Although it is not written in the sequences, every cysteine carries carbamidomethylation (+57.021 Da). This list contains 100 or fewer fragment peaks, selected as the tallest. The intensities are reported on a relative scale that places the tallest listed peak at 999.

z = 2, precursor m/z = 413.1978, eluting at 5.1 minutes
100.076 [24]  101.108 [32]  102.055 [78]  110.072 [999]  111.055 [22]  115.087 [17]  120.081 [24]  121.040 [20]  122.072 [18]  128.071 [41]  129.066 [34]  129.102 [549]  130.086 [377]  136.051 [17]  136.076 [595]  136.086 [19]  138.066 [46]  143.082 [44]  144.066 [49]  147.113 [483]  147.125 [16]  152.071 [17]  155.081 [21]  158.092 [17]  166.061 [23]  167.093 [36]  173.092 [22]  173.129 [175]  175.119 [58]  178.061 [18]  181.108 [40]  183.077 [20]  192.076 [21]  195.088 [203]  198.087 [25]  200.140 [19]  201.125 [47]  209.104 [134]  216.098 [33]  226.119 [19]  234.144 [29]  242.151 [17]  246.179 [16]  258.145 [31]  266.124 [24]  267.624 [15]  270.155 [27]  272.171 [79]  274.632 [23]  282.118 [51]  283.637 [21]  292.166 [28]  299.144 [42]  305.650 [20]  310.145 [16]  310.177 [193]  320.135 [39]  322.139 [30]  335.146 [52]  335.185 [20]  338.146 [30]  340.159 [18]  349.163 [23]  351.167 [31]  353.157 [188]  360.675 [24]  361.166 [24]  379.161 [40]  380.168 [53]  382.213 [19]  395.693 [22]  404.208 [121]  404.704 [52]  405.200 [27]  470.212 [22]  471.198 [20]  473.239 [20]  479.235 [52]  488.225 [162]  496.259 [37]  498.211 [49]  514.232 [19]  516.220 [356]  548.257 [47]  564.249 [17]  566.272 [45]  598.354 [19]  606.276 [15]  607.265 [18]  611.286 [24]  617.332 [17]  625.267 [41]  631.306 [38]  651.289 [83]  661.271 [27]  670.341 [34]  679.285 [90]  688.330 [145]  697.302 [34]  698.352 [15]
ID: HGSAYYK (confidence 0.99)
Mods: none | Bond coverage: 6 of 6 | Precursor neutral mass: 824.381 Da | Residues whose order the peaks leave open: none
Explained peaks: 147.113 y1 | 310.177 y2 | 473.239 y3 | 631.306 y5 | 688.330 y6 | 195.088 b2 | 282.118 b3 | 353.157 b4 | 516.220 b5 | 679.285 b6 | 129.102 y1-H2O | 130.086 y1-NH3 | 292.166 y2-H2O | 335.146 b4-H2O | 498.211 b5-H2O | 661.271 b6-H2O | 167.093 a2 | 488.225 a5 | 651.289 a6 | 198.087 int GSA-H2O | 216.098 int GSA | 322.139 int SAY | 379.161 int GSAY | 101.108 imm K | 110.072 imm H | 136.076 imm Y

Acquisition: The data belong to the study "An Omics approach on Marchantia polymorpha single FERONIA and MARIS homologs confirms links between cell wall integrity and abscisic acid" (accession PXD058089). This one is from Marchantia polymorpha. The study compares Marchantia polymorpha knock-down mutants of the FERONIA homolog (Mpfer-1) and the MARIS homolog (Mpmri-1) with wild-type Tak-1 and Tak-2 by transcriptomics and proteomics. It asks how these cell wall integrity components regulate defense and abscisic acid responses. Conditions of this sample: run type: fraction series; material: thallus with rhizoids; pooled conditions: Tak-1, Tak-2, Mpfer-1, Mpmri-1; extract: strong cation exchange fractionation; fraction: SCX fraction 8. The proteins were cleaved with trypsin. Recorded with HCD fragmentation (instrument: Q Exactive Plus).